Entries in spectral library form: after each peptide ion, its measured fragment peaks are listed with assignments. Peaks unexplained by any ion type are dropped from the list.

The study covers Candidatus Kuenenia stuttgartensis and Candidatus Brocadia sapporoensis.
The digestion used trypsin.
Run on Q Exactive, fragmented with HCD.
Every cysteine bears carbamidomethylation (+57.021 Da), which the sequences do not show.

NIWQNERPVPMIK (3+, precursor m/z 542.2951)
mz 129.1029 abund 28.0 y1-H2O
mz 130.0869 abund 23.3 y1-NH3
mz 147.1134 abund 31.7 y1
mz 159.0923 abund 31.5 Imm-W
mz 200.1402 abund 100.0 a2
mz 201.1062 abund 4.8 int. PM-CO
mz 228.1353 abund 10.9 b2
mz 229.1011 abund 11.1 int. PM
mz 260.1980 abund 17.8 y2
mz 488.2924 abund 15.5 y4
mz 606.3336 abund 7.6 y10^2
mz 699.3745 abund 13.2 y11^2
mz 1083.6011 abund 6.9 y9
Probability correct: 99%

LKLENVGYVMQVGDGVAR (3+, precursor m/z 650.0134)
mz 136.0755 abund 42.5 Imm-Y
mz 158.0921 abund 5.1 y1-NH3
mz 175.1186 abund 22.8 y1
mz 186.1232 abund 7.4 int. NV-CO
mz 193.0967 abund 6.5 int. GY-CO
mz 214.1180 abund 5.2 int. NV
mz 221.0915 abund 5.5 int. GY
mz 229.1289 abund 10.9 y2-NH3
mz 242.1855 abund 6.1 b2
mz 246.1553 abund 9.1 y2
mz 260.1056 abund 18.6 int. MQ
mz 320.1595 abund 7.8 int. VGY
mz 329.1446 abund 4.8 int. VGDG
mz 357.1758 abund 4.6 int. LEN
mz 359.1738 abund 5.0 int. VMQ
mz 392.2079 abund 5.1 y8-H2O^2
mz 402.2450 abund 82.9 y4
mz 456.2443 abund 4.7 int. LENV
mz 517.2719 abund 11.0 y5
mz 574.2932 abund 100.0 y6
mz 673.3613 abund 58.1 y7
mz 697.4227 abund 7.4 b6
mz 754.4438 abund 11.9 b7
mz 783.4091 abund 5.2 y8-H2O
mz 784.3929 abund 17.1 y8-NH3
mz 801.4194 abund 29.8 y8
mz 917.5070 abund 21.3 b8
mz 932.4593 abund 22.2 y9
mz 1016.5750 abund 18.3 b9
mz 1031.5276 abund 4.2 y10
mz 1147.6152 abund 4.2 b10
Probability correct: 99%

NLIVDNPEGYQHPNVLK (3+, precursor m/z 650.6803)
mz 136.0765 abund 61.2 Imm-Y
mz 147.1135 abund 33.8 y1
mz 185.1655 abund 22.4 int. IV-CO
mz 199.1082 abund 10.9 int. PE-CO
mz 200.1402 abund 100.0 a2
mz 212.1040 abund 13.7 int. NP
mz 213.1606 abund 8.8 int. IV
mz 227.1039 abund 10.7 int. PE
mz 228.1357 abund 37.4 b2
mz 260.1977 abund 10.4 y2
mz 311.1739 abund 13.2 int. PNV
mz 341.2206 abund 21.7 b3
mz 570.3659 abund 29.2 y5
mz 641.3351 abund 14.3 y11^2
mz 796.3868 abund 9.0 b14^2
mz 1055.5598 abund 13.4 y9
mz 1281.6608 abund 12.1 y11
Probability correct: 99%